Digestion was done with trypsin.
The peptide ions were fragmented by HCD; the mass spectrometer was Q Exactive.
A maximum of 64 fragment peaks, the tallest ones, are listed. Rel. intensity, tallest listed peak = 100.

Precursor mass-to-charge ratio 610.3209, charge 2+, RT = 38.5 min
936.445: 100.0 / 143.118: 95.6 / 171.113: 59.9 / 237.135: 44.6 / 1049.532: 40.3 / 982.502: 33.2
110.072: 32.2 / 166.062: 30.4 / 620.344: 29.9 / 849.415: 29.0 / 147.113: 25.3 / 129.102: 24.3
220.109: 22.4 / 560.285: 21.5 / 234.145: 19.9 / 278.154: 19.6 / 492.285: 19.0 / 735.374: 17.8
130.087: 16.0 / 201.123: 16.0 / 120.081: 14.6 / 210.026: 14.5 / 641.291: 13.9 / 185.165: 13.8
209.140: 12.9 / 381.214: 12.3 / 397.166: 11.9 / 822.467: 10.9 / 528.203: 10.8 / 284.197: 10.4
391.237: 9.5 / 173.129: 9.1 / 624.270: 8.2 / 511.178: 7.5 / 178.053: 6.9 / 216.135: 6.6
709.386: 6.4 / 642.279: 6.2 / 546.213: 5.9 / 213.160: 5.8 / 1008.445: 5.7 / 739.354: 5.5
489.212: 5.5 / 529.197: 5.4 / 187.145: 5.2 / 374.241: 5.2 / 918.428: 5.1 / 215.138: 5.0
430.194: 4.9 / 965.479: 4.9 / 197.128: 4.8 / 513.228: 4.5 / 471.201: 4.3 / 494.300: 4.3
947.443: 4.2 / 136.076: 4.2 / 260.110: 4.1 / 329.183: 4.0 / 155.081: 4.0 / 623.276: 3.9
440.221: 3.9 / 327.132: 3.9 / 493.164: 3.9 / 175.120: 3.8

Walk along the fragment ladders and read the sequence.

The precursor is at m/z 610.3209, its charge is 2+, and its neutral mass is 1218.627 Da.

Beginning at water plus a proton (19.018), read the y ions from the C-terminus:
y1 147.113: +128.095 = K
y2 278.154: +131.041 = M
y3 391.237: +113.083 = L/I
y4 492.285: +101.048 = T
y? 620.344: +128.059 = a gap (could be Q, or A + G, in either order)
y? 735.374: +115.030 = D
y? 849.415: +114.041 = N
y? 936.445: +87.030 = S
y? 1049.532: +113.087 = L/I
Going from the last y ion to the whole peptide (MH+): 170.10 = a gap (could be A + V, or G + L/I, in either order)

The b series is read from the N-terminus and starts from a proton (1.007):
b2 171.113: +170.106 = a gap (could be A + V, or G + L/I, in either order)
b3 284.197: +113.084 = L/I

Together the steps give <gap 170.106>LSND<gap 128.059>TLMK, with each open stretch written as its mass. L is written for L/I.

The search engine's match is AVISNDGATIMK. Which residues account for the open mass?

AV accounts for the 170.106 gap (calc. 170.106).
GA accounts for the 128.059 gap (calc. 128.059).
Its calculated mass is 1218.628 Da, and the precursor gives 1218.627.

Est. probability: 0.99
Ion assignments:
129.102 → y1-H2O+
130.087 → y1-NH3+
143.118 → a2+
147.113 → y1+
171.113 → b2+
173.129 → int(IS-CO)
185.165 → int(VI-CO)
187.145 → int(TI-CO)
197.128 → int(TI-H2O)
201.123 → int(IS)
213.160 → int(VI)
215.138 → int(TI)
278.154 → y2+
284.197 → b3+
391.237 → y3+
430.194 → int(ISND)
492.285 → y4+
620.344 → y6+
735.374 → y7+
849.415 → y8+
918.428 → y9-H2O+
936.445 → y9+
1049.532 → y10+